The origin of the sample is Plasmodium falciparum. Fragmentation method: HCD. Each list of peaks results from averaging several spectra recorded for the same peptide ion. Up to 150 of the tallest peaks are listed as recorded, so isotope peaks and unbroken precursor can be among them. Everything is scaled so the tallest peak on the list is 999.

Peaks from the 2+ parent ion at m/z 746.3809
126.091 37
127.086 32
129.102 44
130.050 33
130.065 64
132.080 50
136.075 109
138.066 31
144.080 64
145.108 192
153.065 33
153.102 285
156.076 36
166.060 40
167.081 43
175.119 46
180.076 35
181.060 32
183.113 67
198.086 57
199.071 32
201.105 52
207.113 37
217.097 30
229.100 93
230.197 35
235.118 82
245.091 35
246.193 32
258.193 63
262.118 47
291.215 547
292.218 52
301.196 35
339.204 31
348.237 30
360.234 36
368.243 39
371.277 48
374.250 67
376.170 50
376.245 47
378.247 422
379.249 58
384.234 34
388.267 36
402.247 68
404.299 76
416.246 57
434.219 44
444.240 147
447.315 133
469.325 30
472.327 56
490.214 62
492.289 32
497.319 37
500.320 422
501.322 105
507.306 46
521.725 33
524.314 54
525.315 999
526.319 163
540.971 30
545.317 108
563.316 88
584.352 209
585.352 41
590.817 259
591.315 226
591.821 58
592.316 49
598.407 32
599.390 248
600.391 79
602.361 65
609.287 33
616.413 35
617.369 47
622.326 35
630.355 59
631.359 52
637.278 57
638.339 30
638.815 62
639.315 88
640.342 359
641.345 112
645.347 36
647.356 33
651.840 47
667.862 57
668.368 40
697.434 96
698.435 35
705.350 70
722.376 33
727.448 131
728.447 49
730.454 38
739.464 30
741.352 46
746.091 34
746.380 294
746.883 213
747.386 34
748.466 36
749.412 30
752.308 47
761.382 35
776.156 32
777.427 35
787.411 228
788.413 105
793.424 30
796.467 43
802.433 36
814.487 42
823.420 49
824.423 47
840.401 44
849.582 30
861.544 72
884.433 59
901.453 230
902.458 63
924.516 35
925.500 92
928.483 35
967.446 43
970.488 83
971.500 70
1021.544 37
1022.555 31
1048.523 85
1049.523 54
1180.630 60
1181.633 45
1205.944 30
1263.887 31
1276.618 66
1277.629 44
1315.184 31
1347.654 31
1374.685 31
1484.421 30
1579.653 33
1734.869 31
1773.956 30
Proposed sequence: [iTRAQ4plex]-APMFNFDFSK[iTRAQ4plex]
Probability correct: 0.99
Peak assignments:
145.108  cleaved tag
291.215  y1
292.218  y1 13C
360.234  y2-H2O
376.170  PMF internal
378.247  y2
379.249  y2 13C
416.246  a3
444.240  b3
490.214  PMFN internal
507.306  y3-H2O
525.315  y3
526.319  y3 13C
622.326  y4-H2O
637.278  PMFNF internal
638.815  y9²⁺
639.315  y9²⁺ 13C
640.342  y4
641.345  y4 13C
705.350  b5
746.380  parent²⁺
746.883  parent²⁺ 13C
747.386  parent²⁺ 13C2
752.308  PMFNFD internal
787.411  y5
788.413  y5 13C
884.433  y6-NH3
901.453  y6
902.458  y6 13C
967.446  b7
1048.523  y7
1049.523  y7 13C
1276.618  y9
1277.629  y9 13C